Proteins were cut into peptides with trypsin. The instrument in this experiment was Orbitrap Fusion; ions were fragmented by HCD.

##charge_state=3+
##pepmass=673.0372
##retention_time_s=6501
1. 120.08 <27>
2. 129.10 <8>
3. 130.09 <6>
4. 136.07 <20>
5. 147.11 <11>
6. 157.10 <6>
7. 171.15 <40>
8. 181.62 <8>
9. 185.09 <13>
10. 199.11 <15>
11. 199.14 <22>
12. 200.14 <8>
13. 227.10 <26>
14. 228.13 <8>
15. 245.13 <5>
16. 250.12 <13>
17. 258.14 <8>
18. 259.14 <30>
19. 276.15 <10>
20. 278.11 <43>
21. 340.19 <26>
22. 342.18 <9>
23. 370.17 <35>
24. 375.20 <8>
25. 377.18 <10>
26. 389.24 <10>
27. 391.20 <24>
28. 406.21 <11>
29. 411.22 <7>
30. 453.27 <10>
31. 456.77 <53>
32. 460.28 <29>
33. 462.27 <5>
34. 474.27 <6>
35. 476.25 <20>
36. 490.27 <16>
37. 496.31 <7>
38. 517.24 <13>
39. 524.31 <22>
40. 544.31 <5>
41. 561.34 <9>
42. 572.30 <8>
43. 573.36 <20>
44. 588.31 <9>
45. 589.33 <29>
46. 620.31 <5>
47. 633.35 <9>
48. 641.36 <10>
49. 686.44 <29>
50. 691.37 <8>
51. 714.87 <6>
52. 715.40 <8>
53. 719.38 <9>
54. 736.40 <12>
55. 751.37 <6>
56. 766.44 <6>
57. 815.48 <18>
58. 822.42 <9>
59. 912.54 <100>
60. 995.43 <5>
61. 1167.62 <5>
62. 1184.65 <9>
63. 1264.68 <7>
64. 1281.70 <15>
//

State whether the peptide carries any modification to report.
Modifications to report: none.

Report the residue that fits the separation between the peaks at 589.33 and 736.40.
Gap 147.07: phenylalanine (F), residue mass 147.07.

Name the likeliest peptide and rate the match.
VVYNIFPSGQPELIALEK
Posterior probability: 99%

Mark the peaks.
Imm-F at 120.08 | y1-H2O at 129.10 | y1-NH3 at 130.09 | Imm-Y at 136.07 | y1 at 147.11 | internal PS-CO at 157.10 | a2 at 171.15 | internal PS at 185.09 | internal PE-CO at 199.11 | b2 at 199.14 | internal NI-CO at 200.14 | internal PE at 227.10 | internal NI at 228.13 | internal FP at 245.13 | internal YN-CO at 250.12 | y2-H2O at 258.14 | y2 at 276.15 | internal YN at 278.11 | internal PEL at 340.19 | internal PSGQ at 370.17 | internal NIF at 375.20 | internal VYN at 377.18 | y3 at 389.24 | internal YNI at 391.20 | internal PELI at 453.27 | y8++ at 456.77 | y4 at 460.28 | b4 at 476.25 | internal VYNI at 490.27 | internal PELIA at 524.31 | a5 at 561.34 | b5-NH3 at 572.30 | y5 at 573.36 | b5 at 589.33 | y12++ at 641.36 | y6 at 686.44 | b6-NH3 at 719.38 | b6 at 736.40 | y7 at 815.48 | y8 at 912.54 | y11-NH3 at 1167.62 | y11 at 1184.65 | y12-NH3 at 1264.68 | y12 at 1281.70

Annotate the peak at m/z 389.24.
The m/z 389.24 peak is y3, meaning the last 3 residues (LEK), charge 1+.

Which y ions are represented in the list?
y1, y2, y3, y4, y5, y6, y7, y8, y11 and y12.

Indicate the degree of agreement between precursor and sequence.
-1.7 ppm, based on a calculated m/z of 673.0383.